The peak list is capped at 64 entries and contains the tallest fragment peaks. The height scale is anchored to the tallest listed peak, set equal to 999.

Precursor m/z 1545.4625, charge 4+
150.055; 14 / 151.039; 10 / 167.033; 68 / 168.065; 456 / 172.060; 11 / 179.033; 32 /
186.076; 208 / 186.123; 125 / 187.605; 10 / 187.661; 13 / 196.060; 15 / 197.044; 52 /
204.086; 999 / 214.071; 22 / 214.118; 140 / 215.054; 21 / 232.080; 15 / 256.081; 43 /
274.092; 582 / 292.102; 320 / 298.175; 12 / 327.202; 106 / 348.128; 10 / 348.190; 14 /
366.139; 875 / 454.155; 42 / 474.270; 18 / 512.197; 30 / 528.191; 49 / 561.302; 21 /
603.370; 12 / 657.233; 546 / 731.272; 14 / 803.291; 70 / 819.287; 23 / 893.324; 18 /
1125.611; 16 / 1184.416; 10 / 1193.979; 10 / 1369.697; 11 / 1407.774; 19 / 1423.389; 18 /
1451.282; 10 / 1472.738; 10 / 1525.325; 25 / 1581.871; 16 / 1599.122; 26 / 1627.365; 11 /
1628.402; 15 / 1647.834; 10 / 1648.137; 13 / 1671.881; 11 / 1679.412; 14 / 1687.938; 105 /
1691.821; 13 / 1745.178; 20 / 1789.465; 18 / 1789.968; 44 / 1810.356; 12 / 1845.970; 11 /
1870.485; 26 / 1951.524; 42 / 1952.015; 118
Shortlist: no confident match
Neutral mass: 6177.821 Da

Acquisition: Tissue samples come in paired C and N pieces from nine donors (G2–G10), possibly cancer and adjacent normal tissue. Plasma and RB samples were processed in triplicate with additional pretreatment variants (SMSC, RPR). Sample conditions: material: plasma. Proteins were cut into peptides with trypsin. Fragmentation method: HCD.